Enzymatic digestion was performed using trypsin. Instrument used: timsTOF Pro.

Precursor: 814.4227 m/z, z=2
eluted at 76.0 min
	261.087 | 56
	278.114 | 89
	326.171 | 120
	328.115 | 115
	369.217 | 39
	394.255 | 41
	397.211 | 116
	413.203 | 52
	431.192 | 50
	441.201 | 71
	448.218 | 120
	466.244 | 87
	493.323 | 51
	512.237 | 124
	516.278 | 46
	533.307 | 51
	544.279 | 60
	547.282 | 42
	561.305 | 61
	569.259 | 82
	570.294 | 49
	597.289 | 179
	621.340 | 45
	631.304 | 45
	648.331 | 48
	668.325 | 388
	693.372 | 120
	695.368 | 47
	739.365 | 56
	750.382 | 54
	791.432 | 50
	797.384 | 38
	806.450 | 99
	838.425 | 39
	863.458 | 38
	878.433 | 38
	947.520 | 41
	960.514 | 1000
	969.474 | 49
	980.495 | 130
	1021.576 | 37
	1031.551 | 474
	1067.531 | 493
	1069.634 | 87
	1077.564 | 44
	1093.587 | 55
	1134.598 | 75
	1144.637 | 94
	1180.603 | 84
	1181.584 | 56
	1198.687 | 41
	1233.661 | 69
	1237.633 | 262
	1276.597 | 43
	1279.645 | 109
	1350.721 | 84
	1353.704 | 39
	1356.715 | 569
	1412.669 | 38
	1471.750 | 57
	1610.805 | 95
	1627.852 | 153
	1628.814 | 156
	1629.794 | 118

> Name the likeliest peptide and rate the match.
* YNLGISC[Propionamide]INLGAYR (very strong, 99%)

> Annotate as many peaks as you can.
261.09: b2-NH3
278.11: b2
431.19: b4-NH3
448.22: b4
466.24: y4
533.31: a5
544.28: b5-NH3
561.31: b5
631.30: b6-NH3
648.33: b6
693.37: y6
806.45: y7
980.50: y8
1067.53: y9
1180.60: y10
1237.63: y11
1350.72: y12

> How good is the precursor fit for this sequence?
From the calculated m/z, 814.4167, an error of +7.4 ppm follows.

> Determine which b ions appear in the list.
b2, b4, b5 and b6.

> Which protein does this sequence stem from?
PEX5-related protein (PEX5L, Q8IYB4), residues 546 to 559.

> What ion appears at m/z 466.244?
m/z 466.244 = y4; the last 4 residues (GAYR), charge 1+.